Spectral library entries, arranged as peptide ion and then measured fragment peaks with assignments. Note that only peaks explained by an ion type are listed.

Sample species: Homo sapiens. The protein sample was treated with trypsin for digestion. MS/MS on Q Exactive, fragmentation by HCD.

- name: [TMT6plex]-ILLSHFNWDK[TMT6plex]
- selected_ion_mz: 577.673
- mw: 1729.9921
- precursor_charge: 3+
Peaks
110.072 [100] "imm. H"
120.081 [59] "imm. F"
159.092 [12] "imm. W"
230.171 [60] "intact tag"
315.260 [5] "a(1)"
343.255 [12] "b(1)"
376.276 [40] "y(1)"
456.340 [12] "b(2)"
491.303 [10] "y(2)"
569.424 [14] "b(3)"
638.446 [9] "b(4)-H2O"
656.456 [32] "b(4)"
677.384 [6] "y(3)"
791.427 [9] "y(4)"
Estimated probability: 99%

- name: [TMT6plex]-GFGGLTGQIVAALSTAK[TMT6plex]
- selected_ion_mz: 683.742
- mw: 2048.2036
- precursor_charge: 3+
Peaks
101.071 [5] "imm. Q"
120.081 [3] "imm. F"
157.133 [2] "internal AL-CO"
159.076 [4] "internal TG"
171.113 [6] "internal GL"
185.128 [2] "internal AL"
186.087 [16] "internal GQ"
213.159 [4] "internal IV"
230.170 [20] "intact tag"
242.149 [5] "internal QI"
287.134 [17] "internal TGQ"
299.170 [2] "internal GQI"
376.275 [41] "y(1)"
434.258 [2] "b(2)"
447.312 [39] "y(2)"
548.296 [8] "b(4)"
617.382 [7] "y(4)-H2O"
633.393 [7] "a(5)"
635.391 [68] "y(4)"
661.385 [52] "b(5)"
744.414 [5] "b(6)-H2O"
748.475 [21] "y(5)"
762.432 [26] "b(6)"
819.509 [19] "y(6)"
890.545 [18] "y(7)"
919.517 [8] "a(8)"
947.512 [100] "b(8)"
989.615 [8] "y(8)"
1060.596 [26] "b(9)"
Estimated probability: 99%